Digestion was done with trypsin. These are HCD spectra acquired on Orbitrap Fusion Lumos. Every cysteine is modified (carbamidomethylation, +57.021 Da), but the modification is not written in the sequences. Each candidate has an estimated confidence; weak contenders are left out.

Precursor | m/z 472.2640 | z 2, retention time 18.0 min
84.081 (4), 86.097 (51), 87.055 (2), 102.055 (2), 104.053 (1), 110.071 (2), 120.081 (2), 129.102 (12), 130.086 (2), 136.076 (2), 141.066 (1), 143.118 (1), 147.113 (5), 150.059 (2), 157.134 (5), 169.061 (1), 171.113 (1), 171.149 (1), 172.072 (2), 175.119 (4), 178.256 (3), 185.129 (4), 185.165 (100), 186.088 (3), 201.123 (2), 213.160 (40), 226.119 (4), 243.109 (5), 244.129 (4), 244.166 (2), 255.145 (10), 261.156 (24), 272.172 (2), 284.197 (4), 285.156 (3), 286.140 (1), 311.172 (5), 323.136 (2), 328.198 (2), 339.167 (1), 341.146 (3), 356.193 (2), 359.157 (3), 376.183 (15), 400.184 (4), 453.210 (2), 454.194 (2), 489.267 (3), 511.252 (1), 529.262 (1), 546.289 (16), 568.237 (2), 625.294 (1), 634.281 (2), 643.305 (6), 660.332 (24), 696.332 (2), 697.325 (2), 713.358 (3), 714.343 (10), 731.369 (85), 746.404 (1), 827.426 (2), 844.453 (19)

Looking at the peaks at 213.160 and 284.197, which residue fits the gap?
A residue mass of 71.037, that of alanine (A), matches the observed gap of 71.037.

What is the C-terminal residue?
Lysine (K)

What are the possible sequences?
{"VLANGLDNK": "99%"}

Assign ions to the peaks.
147.113 (y1), 261.156 (y2), 376.183 (y3), 489.267 (y4), 546.289 (y5), 660.332 (y6), 731.369 (y7), 844.453 (y8), 213.160 (b2), 284.197 (b3), 129.102 (y1-H2O), 130.086 (y1-NH3), 244.129 (y2-NH3), 359.157 (y3-NH3), 529.262 (y5-NH3), 643.305 (y6-NH3), 713.358 (y7-H2O), 714.343 (y7-NH3), 827.426 (y8-NH3), 185.165 (a2), 143.118 (int(GL-CO)), 157.134 (int(LA-CO)), 171.113 (int(GL)), 172.072 (int(NG)), 185.129 (int(LA)), 186.088 (int(AN)), 243.109 (int(ANG)), 285.156 (int(NGL)), 286.140 (int(GLD)), 356.193 (int(LANG)), 400.184 (int(NGLD)), 84.081 (Imm-K-NH3), 86.097 (Imm-L/I), 87.055 (Imm-N)

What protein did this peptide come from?
Small ribosomal subunit protein uS13 (RPS18, P62269), residues 98 to 106.

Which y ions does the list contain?
y1, y2, y3, y4, y5, y6, y7 and y8.